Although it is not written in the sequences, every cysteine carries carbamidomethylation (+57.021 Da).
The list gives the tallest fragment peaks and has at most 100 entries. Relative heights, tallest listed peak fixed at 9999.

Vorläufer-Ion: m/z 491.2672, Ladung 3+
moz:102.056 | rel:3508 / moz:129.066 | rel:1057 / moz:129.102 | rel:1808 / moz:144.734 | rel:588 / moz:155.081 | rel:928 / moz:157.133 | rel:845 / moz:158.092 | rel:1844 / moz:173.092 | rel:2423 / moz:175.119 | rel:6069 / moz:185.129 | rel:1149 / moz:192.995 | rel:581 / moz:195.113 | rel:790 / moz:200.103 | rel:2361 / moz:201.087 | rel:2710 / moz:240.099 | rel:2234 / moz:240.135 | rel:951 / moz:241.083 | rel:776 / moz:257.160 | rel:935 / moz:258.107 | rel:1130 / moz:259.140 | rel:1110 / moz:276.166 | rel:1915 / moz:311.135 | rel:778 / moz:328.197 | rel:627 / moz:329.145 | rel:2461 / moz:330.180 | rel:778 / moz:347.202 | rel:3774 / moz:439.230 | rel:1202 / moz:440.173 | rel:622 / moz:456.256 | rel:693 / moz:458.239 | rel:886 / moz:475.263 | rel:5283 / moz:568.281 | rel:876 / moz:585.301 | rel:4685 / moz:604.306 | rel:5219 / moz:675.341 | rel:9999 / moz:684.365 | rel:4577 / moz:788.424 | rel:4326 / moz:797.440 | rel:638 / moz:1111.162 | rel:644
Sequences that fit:
* KQAQEVIAEQATR (prob. 0.75)
* KQAQEVLAEQATR (prob. 0.20)
The sequence fits with Ile and with Leu.
Observed mass: 1470.780 Da
Fragment matches for the first candidate: 102.056: immonium E; 155.081: internal AT-H2O; 157.133: internal IA-CO; 158.092: y1-NH3; 173.092: internal AT; 175.119: y1; 185.129: internal IA; 200.103: internal QA; 201.087: internal AE; 240.099: internal QE-H2O; 240.135: b2-NH3; 257.160: b2; 258.107: internal QE; 259.140: y2-NH3; 276.166: y2; 311.135: internal AQE-H2O; 328.197: b3; 329.145: internal AQE; 330.180: y3-NH3; 347.202: y3; 439.230: b4-NH3; 456.256: b4; 458.239: y4-NH3; 475.263: y4; 585.301: b5; 604.306: y5; 675.341: y6; 684.365: b6; 788.424: y7; 797.440: b7

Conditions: The sample was prepared from Microbacterium sp. LEw-1055. Proteins separated by SDS-PAGE, bands sliced and digested with trypsin; peptides analysed by nanoLC-MS/MS on a Q Exactive HF with a 180-min gradient. Experimental condition: strain: Viu22. Proteins were cut into peptides with trypsin. These spectra were measured on Q Exactive HF.